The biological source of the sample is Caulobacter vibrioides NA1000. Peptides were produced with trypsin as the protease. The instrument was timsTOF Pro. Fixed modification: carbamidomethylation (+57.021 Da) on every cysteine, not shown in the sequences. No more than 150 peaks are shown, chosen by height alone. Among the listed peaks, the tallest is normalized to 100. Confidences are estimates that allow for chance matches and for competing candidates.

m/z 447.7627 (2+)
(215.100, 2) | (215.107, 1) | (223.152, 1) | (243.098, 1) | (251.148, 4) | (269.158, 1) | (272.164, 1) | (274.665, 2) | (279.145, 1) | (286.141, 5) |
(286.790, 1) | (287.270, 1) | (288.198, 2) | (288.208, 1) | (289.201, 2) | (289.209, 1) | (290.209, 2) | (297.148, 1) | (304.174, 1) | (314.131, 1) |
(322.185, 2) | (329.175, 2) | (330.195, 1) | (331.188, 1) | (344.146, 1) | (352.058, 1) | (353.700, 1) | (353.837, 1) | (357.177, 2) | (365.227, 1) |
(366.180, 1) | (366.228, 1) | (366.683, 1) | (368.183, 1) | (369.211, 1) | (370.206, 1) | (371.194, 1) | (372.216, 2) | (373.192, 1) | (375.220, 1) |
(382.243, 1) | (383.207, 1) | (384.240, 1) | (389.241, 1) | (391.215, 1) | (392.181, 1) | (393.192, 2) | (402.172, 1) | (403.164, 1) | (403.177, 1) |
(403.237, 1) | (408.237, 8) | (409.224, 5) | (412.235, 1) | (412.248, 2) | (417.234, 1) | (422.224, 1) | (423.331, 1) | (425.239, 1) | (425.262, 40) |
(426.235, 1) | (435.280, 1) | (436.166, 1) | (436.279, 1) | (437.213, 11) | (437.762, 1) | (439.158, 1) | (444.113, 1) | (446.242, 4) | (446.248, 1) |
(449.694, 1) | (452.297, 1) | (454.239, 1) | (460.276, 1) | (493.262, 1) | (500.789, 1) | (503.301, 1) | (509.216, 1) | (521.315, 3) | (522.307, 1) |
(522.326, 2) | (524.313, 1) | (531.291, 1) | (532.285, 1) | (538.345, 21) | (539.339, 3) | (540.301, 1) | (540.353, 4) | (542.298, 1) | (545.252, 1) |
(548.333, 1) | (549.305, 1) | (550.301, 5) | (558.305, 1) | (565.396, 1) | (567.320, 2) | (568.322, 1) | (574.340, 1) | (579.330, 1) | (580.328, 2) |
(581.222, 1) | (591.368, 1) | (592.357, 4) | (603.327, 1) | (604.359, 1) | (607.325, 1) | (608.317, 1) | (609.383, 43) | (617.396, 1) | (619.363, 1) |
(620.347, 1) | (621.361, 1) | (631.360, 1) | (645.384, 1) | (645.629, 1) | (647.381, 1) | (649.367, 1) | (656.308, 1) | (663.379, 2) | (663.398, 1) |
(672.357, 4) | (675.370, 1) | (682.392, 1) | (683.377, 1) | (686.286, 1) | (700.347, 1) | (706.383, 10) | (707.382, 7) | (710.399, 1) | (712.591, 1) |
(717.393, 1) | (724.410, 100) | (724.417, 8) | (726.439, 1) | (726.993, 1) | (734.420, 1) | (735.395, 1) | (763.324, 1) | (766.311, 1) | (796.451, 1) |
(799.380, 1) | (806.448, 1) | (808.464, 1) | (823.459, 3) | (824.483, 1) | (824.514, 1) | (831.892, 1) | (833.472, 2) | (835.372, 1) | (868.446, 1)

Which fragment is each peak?
int. VD (215.100); b3 (286.141); int. AIH (322.185); y6-H2O++ (353.700); b4 (357.177); y7-H2O++ (403.237); y3-NH3 (408.237); y7++ (412.248); y3 (425.262); int. DAIH (437.213); y4-NH3 (521.315); y4 (538.345); y5-NH3 (592.357); b6 (607.325); y5 (609.383); y6 (724.410); y7-NH3 (806.448)

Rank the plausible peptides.
AVDAIHLR
Conf.: confident, 99%

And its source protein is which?
Tas protein (CCNA_03777, A0A0H3CEA3), residues 337 to 344.

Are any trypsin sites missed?
Zero.

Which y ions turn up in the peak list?
y3, y4, y5, y6 and y7.

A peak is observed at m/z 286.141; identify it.
The signal at m/z 286.141 corresponds to b3, namely the first 3 residues (AVD), charge 1+.